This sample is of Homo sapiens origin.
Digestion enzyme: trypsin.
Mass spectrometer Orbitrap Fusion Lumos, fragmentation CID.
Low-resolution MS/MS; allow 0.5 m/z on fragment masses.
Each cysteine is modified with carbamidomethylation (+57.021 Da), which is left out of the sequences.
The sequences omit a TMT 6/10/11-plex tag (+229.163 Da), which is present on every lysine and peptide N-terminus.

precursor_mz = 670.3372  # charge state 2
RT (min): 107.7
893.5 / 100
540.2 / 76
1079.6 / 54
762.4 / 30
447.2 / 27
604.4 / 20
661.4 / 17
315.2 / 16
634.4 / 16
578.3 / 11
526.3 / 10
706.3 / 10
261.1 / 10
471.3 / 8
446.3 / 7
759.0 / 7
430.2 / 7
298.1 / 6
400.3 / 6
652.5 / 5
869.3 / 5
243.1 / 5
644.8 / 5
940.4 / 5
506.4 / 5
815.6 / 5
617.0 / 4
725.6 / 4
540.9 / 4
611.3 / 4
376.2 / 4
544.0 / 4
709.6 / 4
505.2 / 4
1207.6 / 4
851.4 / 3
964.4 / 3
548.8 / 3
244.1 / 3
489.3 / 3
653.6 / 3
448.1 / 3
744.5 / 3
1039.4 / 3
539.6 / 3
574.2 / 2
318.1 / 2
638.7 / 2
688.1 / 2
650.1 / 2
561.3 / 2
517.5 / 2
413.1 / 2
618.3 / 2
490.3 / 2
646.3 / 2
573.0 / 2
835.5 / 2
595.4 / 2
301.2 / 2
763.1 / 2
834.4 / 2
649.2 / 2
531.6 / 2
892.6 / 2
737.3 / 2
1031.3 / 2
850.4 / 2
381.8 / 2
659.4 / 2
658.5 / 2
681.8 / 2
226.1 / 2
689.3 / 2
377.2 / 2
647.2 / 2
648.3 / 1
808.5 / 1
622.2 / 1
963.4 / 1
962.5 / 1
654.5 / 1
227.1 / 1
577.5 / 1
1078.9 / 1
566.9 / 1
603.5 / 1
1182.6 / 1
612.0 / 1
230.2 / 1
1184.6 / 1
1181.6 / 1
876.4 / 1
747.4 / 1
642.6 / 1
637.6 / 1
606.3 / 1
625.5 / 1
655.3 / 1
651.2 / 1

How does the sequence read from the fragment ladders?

Taking the precursor at m/z 670.3372 with its charge of 2+, we get a neutral mass of 1338.660 Da.

Stepping through the y ions from the C-terminus, beginning from water plus a proton (19.018):
y2 261.1: +242.1 = a gap, perhaps E + L/I, or N + Q
y3 447.2: +186.1 = W
y4 578.3: +131.1 = M
y5 706.3: +128.0 = Q
y6 869.3: +163.0 = Y
y7 940.4: +71.1 = A
y8 1039.4: +99.0 = V
Delta (MH+ - last y): 300.3 = A with the terminal +229.16

b series, N-terminal residue first, counted from a proton (1.007):
b1 301.2: +300.2 = A with the terminal +229.16
b2 400.3: +99.1 = V
b3 471.3: +71.0 = A
b4 634.4: +163.1 = Y
b5 762.4: +128.0 = Q
b6 893.5: +131.1 = M
b7 1079.6: +186.1 = W
b8 1207.6: +128.0 = Q
MH+ less water exceeds the last b ion by 114.1, corresponding to N

Peptide match AVAYQMWQN; calc. mass 1338.659 Da.

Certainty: very high, 99%
Labelled peaks: 243.1 [y2-H2O+]; 261.1 [y2+]; 301.2 [b1+]; 400.3 [b2+]; 430.2 [y3-NH3+]; 447.2 [y3+]; 448.1 [y3+ 13C]; 471.3 [b3+]; 561.3 [y4-NH3+]; 578.3 [y4+]; 634.4 [b4+]; 661.4 [p-H2O++]; 706.3 [y5+]; 762.4 [b5+]; 869.3 [y6+]; 893.5 [b6+]; 940.4 [y7+]; 1039.4 [y8+]; 1079.6 [b7+]; 1207.6 [b8+]